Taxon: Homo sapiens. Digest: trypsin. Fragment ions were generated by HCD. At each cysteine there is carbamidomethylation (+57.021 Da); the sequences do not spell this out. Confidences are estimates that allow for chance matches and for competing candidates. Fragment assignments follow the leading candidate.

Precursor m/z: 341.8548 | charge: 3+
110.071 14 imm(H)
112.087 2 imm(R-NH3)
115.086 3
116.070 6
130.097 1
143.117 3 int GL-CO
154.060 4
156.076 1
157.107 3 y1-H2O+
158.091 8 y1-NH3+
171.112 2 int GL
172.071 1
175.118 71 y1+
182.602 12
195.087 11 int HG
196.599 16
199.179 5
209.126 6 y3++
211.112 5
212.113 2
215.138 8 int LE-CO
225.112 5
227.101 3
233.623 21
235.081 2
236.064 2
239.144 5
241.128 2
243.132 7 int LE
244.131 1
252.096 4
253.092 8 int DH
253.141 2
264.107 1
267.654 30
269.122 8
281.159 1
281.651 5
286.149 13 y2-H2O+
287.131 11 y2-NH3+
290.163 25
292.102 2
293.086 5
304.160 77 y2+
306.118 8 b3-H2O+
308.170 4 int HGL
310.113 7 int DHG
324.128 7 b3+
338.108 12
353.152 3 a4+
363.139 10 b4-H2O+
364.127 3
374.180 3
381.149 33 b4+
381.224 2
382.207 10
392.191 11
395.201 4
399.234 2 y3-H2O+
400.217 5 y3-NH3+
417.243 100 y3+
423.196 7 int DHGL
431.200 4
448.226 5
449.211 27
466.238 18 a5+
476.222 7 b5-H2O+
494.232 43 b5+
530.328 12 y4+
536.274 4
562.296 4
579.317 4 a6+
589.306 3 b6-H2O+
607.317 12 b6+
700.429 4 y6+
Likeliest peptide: ADHGLLLER
Estimated confidence: 99%
Chemical formula: C44H74N14O14; Calculated monoisotopic mass: 1022.5509 Da; Intensity explained: 66%